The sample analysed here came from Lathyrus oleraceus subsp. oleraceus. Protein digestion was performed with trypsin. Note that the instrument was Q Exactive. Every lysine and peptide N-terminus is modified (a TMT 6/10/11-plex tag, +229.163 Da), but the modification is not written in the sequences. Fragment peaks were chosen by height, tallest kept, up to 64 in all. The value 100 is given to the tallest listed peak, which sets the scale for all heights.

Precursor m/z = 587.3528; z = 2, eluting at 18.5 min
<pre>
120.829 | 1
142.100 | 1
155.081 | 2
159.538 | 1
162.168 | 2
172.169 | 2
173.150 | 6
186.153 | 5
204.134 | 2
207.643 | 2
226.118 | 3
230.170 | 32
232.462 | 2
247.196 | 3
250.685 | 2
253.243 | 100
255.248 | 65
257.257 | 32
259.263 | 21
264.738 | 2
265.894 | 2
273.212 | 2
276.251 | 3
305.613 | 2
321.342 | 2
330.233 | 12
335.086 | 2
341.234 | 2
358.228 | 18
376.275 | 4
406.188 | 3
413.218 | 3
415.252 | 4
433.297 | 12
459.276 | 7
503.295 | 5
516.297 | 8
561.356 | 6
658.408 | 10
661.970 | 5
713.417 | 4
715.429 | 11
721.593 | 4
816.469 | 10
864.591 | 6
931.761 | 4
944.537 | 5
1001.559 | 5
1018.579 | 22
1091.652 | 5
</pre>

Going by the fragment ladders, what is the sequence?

Precursor at m/z 587.3528 and 2+, hence neutral mass 1172.691 Da.

Here is the y series, read from the C-terminus and starting from water plus a proton (19.018):
y1 376.275: +357.257 = K(+229.16)
y2 433.297: +57.022 = G
y3 561.356: +128.059 = Q
y4 658.408: +97.052 = P
y5 715.429: +57.021 = G
y6 816.469: +101.040 = T
Between the last y ion and the whole peptide (MH+): 357.23 = Q with the terminal +229.16

b ladder, starting at 1.007 for a proton, read from the N-terminus:
b1 358.228: +357.221 = Q with the terminal +229.16
b2 459.276: +101.048 = T
b3 516.297: +57.021 = G

The sequence assigned to this spectrum is QTGPQGK, and its computed mass is 1172.692 Da.

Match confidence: 0.99
Fragment ions: 230.17 (cleaved tag) | 330.23 (a(1)) | 358.23 (b(1)) | 376.28 (y(1)) | 433.30 (y(2)) | 459.28 (b(2)) | 516.30 (b(3)) | 561.36 (y(3)) | 658.41 (y(4)) | 715.43 (y(5)) | 816.47 (y(6))